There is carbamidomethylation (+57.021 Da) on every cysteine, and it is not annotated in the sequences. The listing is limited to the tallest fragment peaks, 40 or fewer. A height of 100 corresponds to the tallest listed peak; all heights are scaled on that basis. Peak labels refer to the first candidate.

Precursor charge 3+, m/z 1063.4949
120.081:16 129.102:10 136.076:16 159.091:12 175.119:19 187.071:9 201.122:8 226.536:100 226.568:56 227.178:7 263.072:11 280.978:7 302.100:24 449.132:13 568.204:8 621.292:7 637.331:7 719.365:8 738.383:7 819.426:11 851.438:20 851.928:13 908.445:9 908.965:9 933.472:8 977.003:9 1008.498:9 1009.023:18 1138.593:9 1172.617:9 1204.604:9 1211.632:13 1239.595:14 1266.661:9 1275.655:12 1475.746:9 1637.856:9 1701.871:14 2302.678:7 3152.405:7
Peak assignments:
- 175.119: y1 +R
- 637.331: y5
- 1138.593: y9
- 1275.655: y10 +H
- 1475.746: y12 +SI
- 738.383: y12^2
- 1701.871: y14 +PE
- 851.438: y14^2
- 908.445: y15^2 +N
- 1008.498: y17^2 +SL
- 187.071: b2 +DA
- 302.100: b3 +D
- 449.132: b4 +M[Oxidation]
- 1637.856: y14-CH4SO
- 120.081: immonium F
- 136.076: immonium Y
- 159.091: immonium W
Peptide call: DADM[Oxidation]FWDYLSLNPESIHQIM[Oxidation]ILFSDR
Probability correct: 90%
Runners-up: -
Chemical formula: C143H210N34O45S2
Calculated mass: 3187.4631 Da
Error: -0.1 ppm
Source protein: Catalase (FOMPIDRAFT_1147363, S8E811)
Neutral mass: 3187.463 Da
Order not fixed by the main ion series: D1-A2, F5-L9, S10-L11, P13-E14, S15-I16, Q18-I21, L22-D25

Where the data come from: Derived from Fomitopsis pinicola. The digest was prepared with trypsin. Analysis was carried out on Orbitrap Exploris 480.